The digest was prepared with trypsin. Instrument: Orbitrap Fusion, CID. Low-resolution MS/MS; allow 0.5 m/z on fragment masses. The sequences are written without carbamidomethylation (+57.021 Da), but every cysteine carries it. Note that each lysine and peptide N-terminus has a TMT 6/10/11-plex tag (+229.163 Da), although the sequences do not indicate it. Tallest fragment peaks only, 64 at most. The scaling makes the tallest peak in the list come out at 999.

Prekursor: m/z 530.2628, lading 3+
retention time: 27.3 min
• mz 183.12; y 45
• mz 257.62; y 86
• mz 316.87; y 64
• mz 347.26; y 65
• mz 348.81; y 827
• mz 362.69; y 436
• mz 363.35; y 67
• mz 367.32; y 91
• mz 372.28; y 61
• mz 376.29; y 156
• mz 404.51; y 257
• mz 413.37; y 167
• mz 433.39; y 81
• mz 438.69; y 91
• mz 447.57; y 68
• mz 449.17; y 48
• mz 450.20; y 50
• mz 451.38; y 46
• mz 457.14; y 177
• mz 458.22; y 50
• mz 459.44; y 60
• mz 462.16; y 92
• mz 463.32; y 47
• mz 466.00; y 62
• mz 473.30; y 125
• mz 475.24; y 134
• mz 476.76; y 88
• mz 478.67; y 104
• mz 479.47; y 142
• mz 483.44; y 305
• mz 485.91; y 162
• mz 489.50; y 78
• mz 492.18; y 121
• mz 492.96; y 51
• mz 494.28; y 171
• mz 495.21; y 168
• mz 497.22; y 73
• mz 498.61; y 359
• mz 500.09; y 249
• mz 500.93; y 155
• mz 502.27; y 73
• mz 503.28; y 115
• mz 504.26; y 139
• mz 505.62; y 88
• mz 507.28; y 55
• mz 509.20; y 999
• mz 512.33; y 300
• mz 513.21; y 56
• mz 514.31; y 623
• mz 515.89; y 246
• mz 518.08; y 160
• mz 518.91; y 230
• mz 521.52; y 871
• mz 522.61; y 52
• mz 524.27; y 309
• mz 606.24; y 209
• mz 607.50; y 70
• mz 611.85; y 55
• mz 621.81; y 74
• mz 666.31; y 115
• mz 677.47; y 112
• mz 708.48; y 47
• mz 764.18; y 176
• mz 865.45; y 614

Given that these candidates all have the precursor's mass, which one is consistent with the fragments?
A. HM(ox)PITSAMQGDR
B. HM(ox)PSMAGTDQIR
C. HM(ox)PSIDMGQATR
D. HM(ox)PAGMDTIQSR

Answer: A
How many b and y ions match? 17 for A, 7 for B, 9 for C and 7 for D.

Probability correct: 0.95
Matched peaks: 257.62 b2++; 347.26 y3; 362.69 b4++; 367.32 b1; 413.37 b5++; 433.39 y8++; 457.14 b6++ or y4-H2O; 475.24 y4; 483.44 b7-H2O++; 492.18 b7++; 514.31 b2; 524.27 precursor-H2O+++; 606.24 y5; 611.85 y11++; 621.81 b9++; 677.47 y6; 764.18 y7; 865.45 y8